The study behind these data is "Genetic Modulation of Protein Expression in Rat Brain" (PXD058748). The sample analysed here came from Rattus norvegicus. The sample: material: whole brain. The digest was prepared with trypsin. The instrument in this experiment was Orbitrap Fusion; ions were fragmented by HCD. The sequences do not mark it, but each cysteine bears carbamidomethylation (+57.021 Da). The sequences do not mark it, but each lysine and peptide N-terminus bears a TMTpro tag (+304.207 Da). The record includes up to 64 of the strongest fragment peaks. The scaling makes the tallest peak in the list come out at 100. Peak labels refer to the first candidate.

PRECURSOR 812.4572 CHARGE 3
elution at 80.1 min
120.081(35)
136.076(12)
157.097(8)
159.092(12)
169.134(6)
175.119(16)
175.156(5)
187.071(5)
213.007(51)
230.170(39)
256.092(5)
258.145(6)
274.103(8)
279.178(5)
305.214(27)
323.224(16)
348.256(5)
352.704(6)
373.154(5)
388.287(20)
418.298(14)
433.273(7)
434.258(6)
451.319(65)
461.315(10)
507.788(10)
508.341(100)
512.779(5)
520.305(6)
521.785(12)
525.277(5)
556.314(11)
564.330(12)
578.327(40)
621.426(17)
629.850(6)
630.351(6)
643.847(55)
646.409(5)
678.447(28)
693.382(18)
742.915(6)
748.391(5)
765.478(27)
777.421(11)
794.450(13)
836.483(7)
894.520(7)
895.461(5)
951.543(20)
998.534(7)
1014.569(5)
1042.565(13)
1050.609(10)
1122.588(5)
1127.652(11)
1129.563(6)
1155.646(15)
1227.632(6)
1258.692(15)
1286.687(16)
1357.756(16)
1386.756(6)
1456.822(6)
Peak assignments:
120.081  imm F
157.097  int. VG
187.071  int. GE
256.092  int. GES-H2O
258.145  int. SGL
274.103  int. GES
305.214  intact tag
451.319  y1
461.315  b1
508.341  y2
512.779  b6-H2O++
521.785  b6++
578.327  b7++
621.426  y3
643.847  b8++
678.447  y4
693.382  b9++
742.915  b10++
765.478  y5
777.421  b4-NH3
794.450  b4
894.520  y6
951.543  y7
1014.569  a6
1042.565  b6
1050.609  y8
1127.652  a7
1155.646  b7
1258.692  a8
1286.687  b8
Call: RGFEFTLMVVGESGLGK
Assignment confidence: 99%
Calculated monoisotopic mass: 2434.3539 Da
Precursor mass error: -1.7 ppm
Intensity explained: 63%
Neutral mass: 2434.350 Da
Stretches of unproven order: G2-E4, F5-T6